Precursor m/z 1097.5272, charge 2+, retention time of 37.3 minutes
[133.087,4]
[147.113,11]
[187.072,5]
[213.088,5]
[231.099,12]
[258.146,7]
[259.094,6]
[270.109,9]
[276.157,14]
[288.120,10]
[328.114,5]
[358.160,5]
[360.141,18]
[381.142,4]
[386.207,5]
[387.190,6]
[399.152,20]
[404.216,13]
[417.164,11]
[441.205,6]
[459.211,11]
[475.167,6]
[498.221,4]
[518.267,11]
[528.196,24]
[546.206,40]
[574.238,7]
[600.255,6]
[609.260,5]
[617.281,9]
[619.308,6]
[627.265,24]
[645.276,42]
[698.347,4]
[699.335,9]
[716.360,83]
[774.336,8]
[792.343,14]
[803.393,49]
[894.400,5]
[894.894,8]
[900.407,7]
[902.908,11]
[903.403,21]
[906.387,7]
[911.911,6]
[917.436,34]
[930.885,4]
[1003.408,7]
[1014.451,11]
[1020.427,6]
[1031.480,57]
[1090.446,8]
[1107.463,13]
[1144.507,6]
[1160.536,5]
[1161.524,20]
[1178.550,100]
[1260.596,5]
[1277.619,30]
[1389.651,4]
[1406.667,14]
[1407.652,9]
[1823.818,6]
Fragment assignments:
- 1178.55: y10
- 716.36: y6
- 1031.48: y9
- 803.39: y7
- 1277.62: b11
- 903.40: y16-NH3++
- 1161.52: y10-NH3
- 360.14: int(TEE)
- 276.16: y2
- 1406.67: y12
- 404.22: y3
- 231.10: int(TE)
- 1014.45: y9-NH3
- 417.16: int(ADTE)
- 902.91: y16-H2O++
- 459.21: int(TEEV)
- 147.11: y1
- 288.12: int(ADT)
- 270.11: int(ADT-H2O)
- 699.34: y6-NH3
- 258.15: y2-H2O
- 900.41: b8-NH3
- 911.91: y16++
- 259.09: int(EE)
- 475.17: int(DTEE)
- 387.19: y3-NH3
- 619.31: y5
- 187.07: int(AD)
- 1160.54: y10-H2O
- 386.21: y3-H2O
- 213.09: int(TE-H2O)
- 698.35: y6-H2O
Putative peptide: KN[+0.9840]KADTEEVFNNSPTNQEK 75%; KNKADTEEVFNNSPTNQEK as its M+1 isotope 25%
Deamidation and a 13C precursor both add about 1 Da.
Species: Homo sapiens

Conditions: Sample organism: Homo sapiens. Precursor fragmentation: HCD.